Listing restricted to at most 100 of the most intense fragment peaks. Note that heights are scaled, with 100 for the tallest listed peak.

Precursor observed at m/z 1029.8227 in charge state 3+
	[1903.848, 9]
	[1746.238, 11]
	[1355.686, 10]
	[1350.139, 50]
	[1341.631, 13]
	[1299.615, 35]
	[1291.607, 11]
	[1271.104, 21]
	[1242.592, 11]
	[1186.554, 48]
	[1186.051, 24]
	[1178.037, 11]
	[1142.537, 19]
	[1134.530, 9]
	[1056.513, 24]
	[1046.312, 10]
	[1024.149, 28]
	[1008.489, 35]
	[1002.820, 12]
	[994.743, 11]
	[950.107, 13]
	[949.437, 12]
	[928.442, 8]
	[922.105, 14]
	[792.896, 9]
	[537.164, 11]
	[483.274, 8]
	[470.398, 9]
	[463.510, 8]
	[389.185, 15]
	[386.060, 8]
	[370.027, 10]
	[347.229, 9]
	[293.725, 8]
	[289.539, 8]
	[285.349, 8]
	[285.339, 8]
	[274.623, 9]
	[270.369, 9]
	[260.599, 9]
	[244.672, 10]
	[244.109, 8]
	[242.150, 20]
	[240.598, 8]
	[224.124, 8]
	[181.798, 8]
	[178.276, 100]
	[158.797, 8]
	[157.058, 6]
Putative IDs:
* AGLM(+15.99)TGGISGDANNRWDKEEYQSLMSLK: 90%
Mods: oxidation on M4
Precursor mass error: +0.8 ppm
Backbone bonds with an ion: 10 of 27
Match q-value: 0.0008
Order not fixed by the main ion series: A1-L3, G10-D11, A12-D17, K18-M25, S26-K28
Marked peaks:
242.150	b3
347.229	y3
389.185	b4
949.437	y25+++
1008.489	prec-CH4SO+++
1024.149	prec-NH3+++
1056.513	y17++
1142.537	y19++
1186.051	y20++
1186.554	y20++ isotope
1242.592	y21++
1271.104	y22++
1299.615	y23++
1341.631	y24-NH3++
1350.139	y24++
1355.686	y11

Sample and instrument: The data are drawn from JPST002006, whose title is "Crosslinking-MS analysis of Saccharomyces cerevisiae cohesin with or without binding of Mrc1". In terms of species, the sample is from Saccharomyces cerevisiae. Experimental condition: material: purified proteins (cohesin, Tof1-Csm3, Chl1); treatment: with Mrc1; extract: size exclusion chromatography crosslink enrichment; fraction: SEC fraction 7. Proteolytic enzyme: trypsin. Spectrometer: Orbitrap Fusion Lumos.